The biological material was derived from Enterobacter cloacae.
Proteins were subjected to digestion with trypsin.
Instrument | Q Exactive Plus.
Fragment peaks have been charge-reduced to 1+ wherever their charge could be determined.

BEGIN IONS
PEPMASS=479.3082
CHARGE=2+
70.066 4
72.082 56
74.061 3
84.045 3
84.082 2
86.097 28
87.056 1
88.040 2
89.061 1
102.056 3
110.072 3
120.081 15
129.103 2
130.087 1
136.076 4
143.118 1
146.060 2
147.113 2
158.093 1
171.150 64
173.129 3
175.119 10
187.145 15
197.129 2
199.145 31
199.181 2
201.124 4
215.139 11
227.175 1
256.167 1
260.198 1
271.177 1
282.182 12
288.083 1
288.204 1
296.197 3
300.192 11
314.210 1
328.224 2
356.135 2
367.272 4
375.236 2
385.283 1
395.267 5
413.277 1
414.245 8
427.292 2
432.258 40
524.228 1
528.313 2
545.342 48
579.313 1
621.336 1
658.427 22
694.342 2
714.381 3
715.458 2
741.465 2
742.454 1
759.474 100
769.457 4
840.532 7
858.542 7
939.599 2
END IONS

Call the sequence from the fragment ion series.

With m/z 479.3082 and charge 2+, the precursor has a neutral mass of 956.602 Da.

For the y series, read from the C-terminus and start from water plus a proton (19.018):
y1 175.119: +156.101 = R
y2 288.204: +113.085 = L/I
y3 375.236: +87.032 = S
y4 432.258: +57.022 = G
y5 545.342: +113.084 = L/I
y6 658.427: +113.085 = L/I
y7 759.474: +101.047 = T
y8 858.542: +99.068 = V
The last y ion falls 99.07 short of MH+, which corresponds to V

Reading the b ions from the N-terminus, with a proton (1.007) as the start:
b2 199.145: +198.138 = maybe V + V
b3 300.192: +101.047 = T
b4 413.277: +113.085 = L/I

VVTLLGSLR matches; calculated mass 956.602 Da. The mass differences alone cannot distinguish L from I.

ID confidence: 0.99
Peak assignments: 72.08 [V immonium], 74.06 [T immonium], 86.10 [L/I immonium], 158.09 [y1-NH3], 171.15 [a2], 173.13 [internal-VT-CO], 175.12 [y1], 187.15 [internal-TL-CO], 197.13 [internal-TL-H2O], 199.15 [b2], 199.18 [internal-LL-CO], 201.12 [internal-VT], 215.14 [internal-TL], 227.18 [internal-LL], 271.18 [y2-NH3], 282.18 [b3-H2O], 288.20 [y2], 296.20 [internal-VTL-H2O], 300.19 [b3], 314.21 [internal-VTL], 328.22 [internal-TLL], 375.24 [y3], 385.28 [a4], 395.27 [b4-H2O], 413.28 [b4], 414.25 [y4-H2O], 427.29 [internal-VTLL], 432.26 [y4], 528.31 [y5-NH3], 545.34 [y5], 658.43 [y6], 741.47 [y7-H2O], 742.45 [y7-NH3], 759.47 [y7], 840.53 [y8-H2O], 858.54 [y8]